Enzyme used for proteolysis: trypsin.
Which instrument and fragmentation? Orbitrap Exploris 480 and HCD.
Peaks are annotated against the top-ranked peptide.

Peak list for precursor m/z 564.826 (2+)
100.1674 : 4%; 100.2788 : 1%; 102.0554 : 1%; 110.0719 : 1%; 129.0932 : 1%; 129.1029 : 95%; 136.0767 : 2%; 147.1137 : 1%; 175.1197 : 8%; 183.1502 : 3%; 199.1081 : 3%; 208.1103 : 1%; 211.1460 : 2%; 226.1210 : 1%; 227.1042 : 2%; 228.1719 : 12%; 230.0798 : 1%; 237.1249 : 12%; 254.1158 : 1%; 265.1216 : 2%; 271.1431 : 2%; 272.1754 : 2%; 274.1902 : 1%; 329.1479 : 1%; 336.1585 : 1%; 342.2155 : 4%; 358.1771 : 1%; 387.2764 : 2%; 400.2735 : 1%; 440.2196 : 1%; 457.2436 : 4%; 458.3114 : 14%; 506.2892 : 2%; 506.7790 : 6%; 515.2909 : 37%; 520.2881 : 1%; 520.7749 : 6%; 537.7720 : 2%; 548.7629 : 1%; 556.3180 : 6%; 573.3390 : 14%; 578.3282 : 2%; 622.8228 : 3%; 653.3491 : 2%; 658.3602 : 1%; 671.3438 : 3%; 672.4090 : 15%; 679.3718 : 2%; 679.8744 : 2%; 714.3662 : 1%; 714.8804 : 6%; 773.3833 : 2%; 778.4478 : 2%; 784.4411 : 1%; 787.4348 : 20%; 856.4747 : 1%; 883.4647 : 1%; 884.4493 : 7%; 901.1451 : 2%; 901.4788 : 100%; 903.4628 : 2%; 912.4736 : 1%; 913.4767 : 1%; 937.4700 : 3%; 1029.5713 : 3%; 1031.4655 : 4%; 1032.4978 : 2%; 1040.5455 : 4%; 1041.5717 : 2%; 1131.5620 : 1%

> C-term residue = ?
Arginine, written R.

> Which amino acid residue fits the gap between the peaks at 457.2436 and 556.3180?
Subtraction gives 99.0744, which matches the residue mass of valine (V) (99.0684).

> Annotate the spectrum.
y1 +R 175.1197 | y2 +V 274.1902 | y3 +L 387.2764 | y4 +A 458.3114 | y5 +D 573.3390 | y6 +V 672.4090 | y7 +D 787.4348 | y8 +N 901.4788 | y9 +K 1029.5713 | y9^2+ 515.2909 | b2 +VK 228.1719 | b3 +N 342.2155 | b4 +D 457.2436 | b5 +V 556.3180 | b6 +D 671.3438 | y8-18 883.4647 | y8-17 884.4493 | y9-18^2+ 506.2892 | y9-17^2+ 506.7790 | b2-17 211.1460 | b4-17 440.2196 | int ND 230.0798 | int NDV 329.1479 | int KND 358.1771

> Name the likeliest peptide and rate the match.
VKNDVDALVR
Certainty: 99%
Runners-up: n/a

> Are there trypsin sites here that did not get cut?
Uncut after K2; total 1.

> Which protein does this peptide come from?
Bifunctional protein FolD (folD, A0A4P6HHD9, Solidesulfovibrio carbinolicus), residues 17 to 26.